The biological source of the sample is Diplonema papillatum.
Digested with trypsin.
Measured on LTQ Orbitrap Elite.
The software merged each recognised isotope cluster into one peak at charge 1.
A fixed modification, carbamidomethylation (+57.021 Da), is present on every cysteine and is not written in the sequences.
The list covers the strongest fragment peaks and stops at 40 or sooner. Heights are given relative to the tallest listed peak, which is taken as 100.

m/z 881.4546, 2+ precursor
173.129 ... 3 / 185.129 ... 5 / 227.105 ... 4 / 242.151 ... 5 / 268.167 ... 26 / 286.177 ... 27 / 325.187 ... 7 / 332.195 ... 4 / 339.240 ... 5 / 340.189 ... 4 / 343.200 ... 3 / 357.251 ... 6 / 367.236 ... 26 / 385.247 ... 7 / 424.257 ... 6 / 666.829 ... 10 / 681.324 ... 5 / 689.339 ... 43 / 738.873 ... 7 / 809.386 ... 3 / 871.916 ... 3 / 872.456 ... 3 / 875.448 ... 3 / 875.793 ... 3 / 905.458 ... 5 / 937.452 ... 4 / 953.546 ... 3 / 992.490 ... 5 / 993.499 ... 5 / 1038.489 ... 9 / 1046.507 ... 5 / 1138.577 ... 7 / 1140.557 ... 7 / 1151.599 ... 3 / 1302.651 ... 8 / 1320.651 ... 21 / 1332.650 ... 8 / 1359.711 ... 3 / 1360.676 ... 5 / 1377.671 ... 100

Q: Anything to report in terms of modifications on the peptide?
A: No modifications to list.

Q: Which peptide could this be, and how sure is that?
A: ALTVPELTQQSFDAKN 99%

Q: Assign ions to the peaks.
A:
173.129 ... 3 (?) / 185.129 ... 5 (b2) / 227.105 ... 4 (internal PE) / 242.151 ... 5 (?) / 268.167 ... 26 (b3-H2O) / 286.177 ... 27 (b3) / 325.187 ... 7 (internal LTQ-H2O) / 332.195 ... 4 (y3) / 339.240 ... 5 (?) / 340.189 ... 4 (internal PEL) / 343.200 ... 3 (internal LTQ) / 357.251 ... 6 (a4) / 367.236 ... 26 (b4-H2O) / 385.247 ... 7 (b4) / 424.257 ... 6 (?) / 666.829 ... 10 (?) / 681.324 ... 5 (y6) / 689.339 ... 43 (y12^2+) / 738.873 ... 7 (y13^2+) / 809.386 ... 3 (y7) / 871.916 ... 3 (?) / 872.456 ... 3 (precursor-H2O^2+) / 875.448 ... 3 (?) / 875.793 ... 3 (?) / 905.458 ... 5 (?) / 937.452 ... 4 (?) / 953.546 ... 3 (?) / 992.490 ... 5 (?) / 993.499 ... 5 (?) / 1038.489 ... 9 (y9) / 1046.507 ... 5 (?) / 1138.577 ... 7 (?) / 1140.557 ... 7 (?) / 1151.599 ... 3 (b11-NH3) / 1302.651 ... 8 (?) / 1320.651 ... 21 (?) / 1332.650 ... 8 (?) / 1359.711 ... 3 (?) / 1360.676 ... 5 (?) / 1377.671 ... 100 (y12)

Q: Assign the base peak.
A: m/z 1377.671 is assigned as y12, that is, the last 12 residues (PELTQQSFDAKN), charge 1+.

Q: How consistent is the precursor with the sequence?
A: The m/z should be 881.4545 in theory, so the error is +0.1 ppm.

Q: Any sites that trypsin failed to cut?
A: Cleavage was missed after K15, for a total of 1.

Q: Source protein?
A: Tubulin beta chain (Btub, D9YM19), residues 276 to 291.